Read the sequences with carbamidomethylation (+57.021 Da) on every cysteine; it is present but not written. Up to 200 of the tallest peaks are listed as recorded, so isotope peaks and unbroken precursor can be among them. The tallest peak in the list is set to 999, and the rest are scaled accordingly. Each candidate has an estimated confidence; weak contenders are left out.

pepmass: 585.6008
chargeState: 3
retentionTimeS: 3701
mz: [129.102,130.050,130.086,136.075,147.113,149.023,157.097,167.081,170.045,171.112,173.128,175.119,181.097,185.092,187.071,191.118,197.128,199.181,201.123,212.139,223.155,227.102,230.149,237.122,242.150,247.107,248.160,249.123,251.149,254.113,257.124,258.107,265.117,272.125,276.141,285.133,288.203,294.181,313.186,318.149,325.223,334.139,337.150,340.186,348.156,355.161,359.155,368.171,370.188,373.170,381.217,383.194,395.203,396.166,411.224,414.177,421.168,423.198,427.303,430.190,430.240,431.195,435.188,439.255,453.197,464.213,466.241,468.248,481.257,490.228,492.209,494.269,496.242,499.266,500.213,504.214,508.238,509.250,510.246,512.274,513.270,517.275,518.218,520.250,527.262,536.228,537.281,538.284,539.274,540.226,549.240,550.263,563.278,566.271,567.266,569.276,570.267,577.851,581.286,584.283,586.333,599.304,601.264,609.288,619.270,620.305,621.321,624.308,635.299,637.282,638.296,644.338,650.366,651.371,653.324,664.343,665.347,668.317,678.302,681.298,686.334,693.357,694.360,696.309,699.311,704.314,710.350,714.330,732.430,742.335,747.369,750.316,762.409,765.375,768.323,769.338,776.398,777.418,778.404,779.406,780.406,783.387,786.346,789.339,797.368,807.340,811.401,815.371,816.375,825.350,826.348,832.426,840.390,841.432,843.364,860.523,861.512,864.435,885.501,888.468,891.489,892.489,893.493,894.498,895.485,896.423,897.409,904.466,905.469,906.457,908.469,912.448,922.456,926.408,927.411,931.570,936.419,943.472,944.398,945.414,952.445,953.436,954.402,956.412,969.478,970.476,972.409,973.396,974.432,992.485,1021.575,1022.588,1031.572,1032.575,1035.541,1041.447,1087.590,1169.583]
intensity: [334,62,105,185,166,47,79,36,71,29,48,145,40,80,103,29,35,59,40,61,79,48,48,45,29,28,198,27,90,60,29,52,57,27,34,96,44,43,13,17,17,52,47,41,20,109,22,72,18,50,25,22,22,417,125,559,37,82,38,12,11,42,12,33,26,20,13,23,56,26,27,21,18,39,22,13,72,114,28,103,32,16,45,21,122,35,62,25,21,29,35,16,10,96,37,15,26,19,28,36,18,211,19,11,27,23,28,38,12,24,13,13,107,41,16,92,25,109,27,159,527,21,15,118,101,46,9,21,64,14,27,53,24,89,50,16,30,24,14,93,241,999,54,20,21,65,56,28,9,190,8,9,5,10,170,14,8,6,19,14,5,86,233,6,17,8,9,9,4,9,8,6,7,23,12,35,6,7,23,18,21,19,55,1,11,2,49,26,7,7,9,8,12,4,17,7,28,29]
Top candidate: EFHLGDSGEPSSTYTK
Match confidence: 99%
Also possible: none
Mods: none | Elemental formula: C76H111N19O29 | Calculated mass: 1753.7795 Da | Explained intensity: 58% | Protein match: Set, putative (G4LY72) | Location: 137-152 | Protein's organism: Schistosoma mansoni
Peak identities: y1 +K = 147.113, y2 +T = 248.160, y3 +Y = 411.224, y4 +T = 512.274, y5 +S = 599.304, y6 +S = 686.334, y7 +P = 783.387, b3 +EFH = 414.177, b4 +L = 527.262, b6 +GD = 699.311, b7 +S = 786.346, b8 +G = 843.364, b9 +E = 972.409, y1-H2O = 129.102, y1-NH3 = 130.086, y2-H2O = 230.149, y4-H2O = 494.269, y5-H2O = 581.286, y6-H2O = 668.317, y7-H2O = 765.375, y7-H2O^2 = 383.194, b3-H2O = 396.166, b4-H2O = 509.250, b5-H2O = 566.271, b6-H2O = 681.298, b7-H2O = 768.323, b8-H2O = 825.350, b9-H2O = 954.402, a2 = 249.123, a4 = 499.266, a8 = 815.371, PS-CO internal = 157.097, PS-H2O internal = 167.081, LG internal = 171.112, PS internal = 185.092, GE internal = 187.071, HL-CO internal = 223.155, EP internal = 227.102, TY-CO internal = 237.122, TY-H2O internal = 247.107, HL internal = 251.149, PSS-H2O internal = 254.113, TY internal = 265.117, PSS internal = 272.125, FH internal = 285.133, LGDS internal = 373.170, HLGD internal = 423.198, STYT internal = 453.197, PSSTYT internal = 637.282, Imm-Y = 136.075, a8 isotope = 816.375, b8-H2O isotope = 826.348

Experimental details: The biological source of the sample is Schistosoma mansoni. Sample details: material: male head; time: adult, 45 days after mouse infection; sex: male. Peptides were produced with trypsin as the protease.